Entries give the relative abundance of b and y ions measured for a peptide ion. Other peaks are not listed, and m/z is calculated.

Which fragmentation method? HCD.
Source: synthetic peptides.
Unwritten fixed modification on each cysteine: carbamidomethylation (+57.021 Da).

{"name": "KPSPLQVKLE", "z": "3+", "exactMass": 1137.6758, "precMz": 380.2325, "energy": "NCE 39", "mass": [148.060,157.097,226.155,261.145,313.187,389.239,410.240,488.308,523.324,616.366,651.382], "abundance": [16.7,29.5,100.0,20.3,52.4,40.8,41.1,13.3,18.9,2.7,2.2], "label": ["y1+","b3++","b2+","y2+","b3+","y3+","b4+","y4+","b5+","y5+","b6+"]}

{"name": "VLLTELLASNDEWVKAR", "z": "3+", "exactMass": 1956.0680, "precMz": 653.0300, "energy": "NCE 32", "mass": [175.119,213.160,246.156,326.244,330.203,374.251,394.724,427.292,452.238,473.319,509.259,552.775,556.334,588.294,644.836,659.399,669.418,701.378,765.899,788.441,816.423,872.965,903.468,929.507,1017.511,1104.543,1175.580,1288.664,1401.749], "abundance": [9.2,100.0,17.1,12.2,1.2,23.3,1.5,3.8,2.1,16.6,8.2,29.1,4.4,54.4,41.6,16.8,2.4,35.1,26.5,20.9,40.7,39.3,15.6,5.2,19.4,53.7,63.2,21.4,4.0], "label": ["y1+","b2+","y2+","b3+","y5++","y3+","y6++","b4+","y7++","y4+","y8++","y9++","b5+","y10++","y11++","y5+","b6+","y12++","y13++","y6+","y14++","y15++","y7+","y16++","y8+","y9+","y10+","y11+","y12+"]}

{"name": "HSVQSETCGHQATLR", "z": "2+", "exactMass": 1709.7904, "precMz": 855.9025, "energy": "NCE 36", "mass": [175.119,225.098,324.167,588.346,782.427,942.457,1043.505,1172.548,1259.580,1387.638,1486.707], "abundance": [15.6,100.0,43.5,21.1,19.5,21.9,56.2,47.3,80.9,17.5,27.4], "label": ["y1+","b2+","b3+","y5+","y7+","y8+","y9+","y10+","y11+","y12+","y13+"]}

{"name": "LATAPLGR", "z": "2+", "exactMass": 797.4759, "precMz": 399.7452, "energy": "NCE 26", "mass": [175.119,185.128,221.642,232.140,257.161,286.176,307.685,345.224,357.213,442.277,513.314,614.362,685.399], "abundance": [1.6,35.0,31.4,1.8,1.9,9.0,1.8,2.4,1.4,79.6,24.4,100.0,25.0], "label": ["y1+","b2+","y4++","y2+","y5++","b3+","y6++","y3+","b4+","y4+","y5+","y6+","y7+"]}

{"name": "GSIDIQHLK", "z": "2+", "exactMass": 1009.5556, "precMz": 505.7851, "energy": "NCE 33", "mass": [145.061,147.113,258.145,260.197,319.703,373.172,377.216,397.256,433.758,477.274,486.256,525.314,614.314,638.398,751.373,753.425,864.457,866.509], "abundance": [10.3,10.8,2.7,9.4,2.5,11.6,6.0,28.4,9.9,4.7,2.0,16.1,0.8,32.4,2.9,100.0,1.7,14.4], "label": ["b2+","y1+","b3+","y2+","y5++","b4+","y6++","y3+","y7++","y8++","b5+","y4+","b6+","y5+","b7+","y6+","b8+","y7+"]}

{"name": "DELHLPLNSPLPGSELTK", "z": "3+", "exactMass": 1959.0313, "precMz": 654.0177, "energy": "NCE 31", "mass": [147.113,245.077,366.200,422.742,466.745,471.269,495.220,510.261,558.788,577.319,608.304,615.330,634.341,705.357,731.393,818.441,844.477,932.484,941.530,1019.516,1229.652], "abundance": [13.1,3.3,38.3,2.6,3.2,3.5,10.0,13.5,4.9,2.7,26.0,2.8,6.0,6.6,100.0,14.3,6.6,10.7,20.8,14.1,3.8], "label": ["y1+","b2+","y7++","y8++","b8++","y9++","b4+","b9++","b10++","y5+","b5+","b11++","y6+","b6+","y7+","b7+","y8+","b8+","y9+","b9+","b11+"]}

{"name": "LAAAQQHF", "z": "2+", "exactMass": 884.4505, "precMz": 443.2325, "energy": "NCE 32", "mass": [166.086,185.128,256.166,280.135,303.145,315.653,327.203,351.172,431.204,559.262,630.299,701.337,772.374], "abundance": [4.3,95.8,17.7,2.6,100.0,3.3,1.8,2.4,18.4,16.3,47.2,99.6,61.7], "label": ["y1+","b2+","b3+","y4++","y2+","y5++","b4+","y6++","y3+","y4+","y5+","y6+","y7+"]}

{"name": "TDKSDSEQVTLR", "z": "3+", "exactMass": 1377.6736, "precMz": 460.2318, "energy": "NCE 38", "mass": [175.119,217.082,288.203,345.177,389.251,432.209,446.188,488.319,547.236,616.378,634.268,763.310,891.369,1034.511], "abundance": [48.4,13.8,22.7,3.5,100.0,5.7,6.0,71.1,16.9,34.2,13.5,6.0,3.1,3.2], "label": ["y1+","b2+","y2+","b3+","y3+","b4+","b8++","y4+","b5+","y5+","b6+","b7+","b8+","y9+"]}

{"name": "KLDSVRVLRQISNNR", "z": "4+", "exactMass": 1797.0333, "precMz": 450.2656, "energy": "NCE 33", "mass": [175.119,242.186,245.622,289.162,302.164,350.211,356.561,399.247,403.205,419.250,444.244,444.245,452.272,481.283,490.237,500.786,519.625,541.981,543.314,550.320,557.320,603.321,699.415,731.379], "abundance": [6.5,0.6,0.2,1.1,0.2,0.2,0.3,0.2,1.3,0.5,1.2,1.2,1.0,27.0,5.4,1.6,32.0,0.3,0.9,3.1,100.0,1.5,0.2,1.3], "label": ["y1+","b2+","y4++","y2+","y5++","b6++","b9+++","b10+++","y3+","y10+++","y7++","b4+","y11+++","y12+++","y4+","y8++","y13+++","b14+++","b5+","y9++","y14+++","y5+","b6+","y6+"]}

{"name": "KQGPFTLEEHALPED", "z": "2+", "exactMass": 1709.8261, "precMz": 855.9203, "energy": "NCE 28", "mass": [257.161,263.087,314.182,360.140,473.224,544.261,558.303,584.293,619.812,659.351,676.354,681.320,699.333,724.880,772.435,789.402,791.873,810.363,901.478,939.405,1030.520,1052.490,1153.537,1167.579,1238.616,1351.700,1397.658,1454.680], "abundance": [3.1,2.9,1.1,100.0,10.0,0.7,0.8,16.2,36.1,1.8,30.2,2.6,0.9,2.8,1.9,8.0,1.7,2.0,3.1,1.6,5.1,1.1,1.0,3.8,8.8,32.3,0.7,2.4], "label": ["b2+","y2+","b3+","y3+","y4+","y5+","b5+","b10++","b11++","b6+","b12++","y6+","y12++","b13++","b7+","b14++","y14++","y7+","b8+","y8+","b9+","y9+","y10+","b10+","b11+","b12+","y12+","y13+"]}

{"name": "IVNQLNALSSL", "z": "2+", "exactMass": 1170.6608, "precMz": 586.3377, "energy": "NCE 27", "mass": [132.102,213.160,219.134,306.166,419.250,455.261,490.287,568.345,604.330,682.388,753.425,866.509,953.541,1040.573,1058.584], "abundance": [53.6,23.6,100.0,32.4,7.4,25.5,7.3,24.7,6.7,19.9,64.4,20.1,6.6,6.2,5.6], "label": ["y1+","b2+","y2+","y3+","y4+","b4+","y5+","b5+","y6+","b6+","b7+","b8+","b9+","b10+","y10+"]}

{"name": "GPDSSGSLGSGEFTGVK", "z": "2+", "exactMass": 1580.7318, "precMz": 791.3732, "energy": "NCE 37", "mass": [147.113,155.081,246.181,270.108,303.203,357.140,404.250,444.173,501.194,551.319,680.361,737.383,824.415,881.436,994.520,1081.552,1138.574,1225.606,1312.638,1427.665], "abundance": [50.5,72.7,14.2,100.0,49.1,34.3,78.6,5.3,3.6,52.7,8.3,29.3,26.0,91.1,33.7,19.3,37.4,21.7,13.3,8.8], "label": ["y1+","b2+","y2+","b3+","y3+","b4+","y4+","b5+","b6+","y5+","y6+","y7+","y8+","y9+","y10+","y11+","y12+","y13+","y14+","y15+"]}